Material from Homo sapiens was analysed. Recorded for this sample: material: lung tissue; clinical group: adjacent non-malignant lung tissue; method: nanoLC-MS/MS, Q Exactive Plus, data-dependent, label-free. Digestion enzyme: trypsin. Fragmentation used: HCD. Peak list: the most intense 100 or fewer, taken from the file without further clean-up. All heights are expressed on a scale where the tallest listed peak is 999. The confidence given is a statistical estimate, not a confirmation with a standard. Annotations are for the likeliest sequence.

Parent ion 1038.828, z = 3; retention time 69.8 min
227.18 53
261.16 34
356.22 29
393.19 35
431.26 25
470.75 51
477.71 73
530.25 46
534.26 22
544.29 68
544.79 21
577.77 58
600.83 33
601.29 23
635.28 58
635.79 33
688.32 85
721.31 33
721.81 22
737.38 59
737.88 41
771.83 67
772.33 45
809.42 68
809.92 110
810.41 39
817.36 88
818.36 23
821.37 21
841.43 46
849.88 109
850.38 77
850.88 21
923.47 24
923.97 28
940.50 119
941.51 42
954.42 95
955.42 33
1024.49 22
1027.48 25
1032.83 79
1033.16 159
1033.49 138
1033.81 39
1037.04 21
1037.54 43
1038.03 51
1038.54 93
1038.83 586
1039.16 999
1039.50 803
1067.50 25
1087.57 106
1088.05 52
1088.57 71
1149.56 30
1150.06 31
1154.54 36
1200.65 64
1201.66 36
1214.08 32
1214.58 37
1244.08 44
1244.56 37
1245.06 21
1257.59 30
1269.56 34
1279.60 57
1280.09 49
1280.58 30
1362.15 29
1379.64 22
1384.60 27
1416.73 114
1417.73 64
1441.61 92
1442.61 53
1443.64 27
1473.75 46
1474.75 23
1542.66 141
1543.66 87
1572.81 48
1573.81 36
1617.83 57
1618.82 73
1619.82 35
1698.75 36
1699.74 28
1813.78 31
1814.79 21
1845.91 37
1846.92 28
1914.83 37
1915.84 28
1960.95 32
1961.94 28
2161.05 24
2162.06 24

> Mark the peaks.
393.19 y3, 530.25 y4, 688.32 y6, 817.36 y7, 954.42 y8, 477.71 y8++, 1067.50 y9, 534.26 y9++, 1154.54 y10, 577.77 y10++, 1269.56 y11, 635.28 y11++, 1384.60 y12, 1441.61 y13, 721.31 y13++, 1542.66 y14, 771.83 y14++, 821.37 y15++, 1698.75 y16, 849.88 y16++, 1813.78 y17, 1914.83 y18, 841.43 b7, 940.50 b8, 470.75 b8++, 1087.57 b9, 544.29 b9++, 1200.65 b10, 600.83 b10++, 1416.73 b12, 1473.75 b13, 737.38 b13++, 1572.81 b14, 1845.91 b17, 1960.95 b18, 1024.49 b19++, 2161.05 b20, 1149.56 b21++, 1214.08 b22++, 1257.59 b23++, 1032.83 precursor-H2O+++, 1038.83 precursor+++, 544.79 b9++ iso1, 635.79 y11++ iso1, 721.81 y13++ iso1, 737.88 b13++ iso1, 772.33 y14++ iso1, 818.36 y7 iso1, 850.38 y16++ iso1, 850.88 y16++ iso2, 941.51 b8 iso1, 955.42 y8 iso1, 1033.16 precursor-H2O+++ iso1, 1033.49 precursor-H2O+++ iso2, 1039.16 precursor+++ iso1, 1039.50 precursor+++ iso2, 1088.57 b9 iso1, 1150.06 b21++ iso1, 1201.66 b10 iso1, 1214.58 b22++ iso1, 1417.73 b12 iso1, 1442.61 y13 iso1, 1474.75 b13 iso1, 1543.66 y14 iso1, 1573.81 b14 iso1, 1699.74 y16 iso1, 1814.79 y17 iso1, 1846.92 b17 iso1, 1915.84 y18 iso1, 2162.06 b20 iso1

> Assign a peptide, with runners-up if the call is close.
1. RHAELSFVFLTDGVTGN(deam)DSLHESAHSMR (near certain)

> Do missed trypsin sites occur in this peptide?
The count is 1, after R1.

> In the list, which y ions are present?
y3, y4, y6, y7, y8, y9, y10, y11, y12, y13, y14, y15, y16, y17 and y18.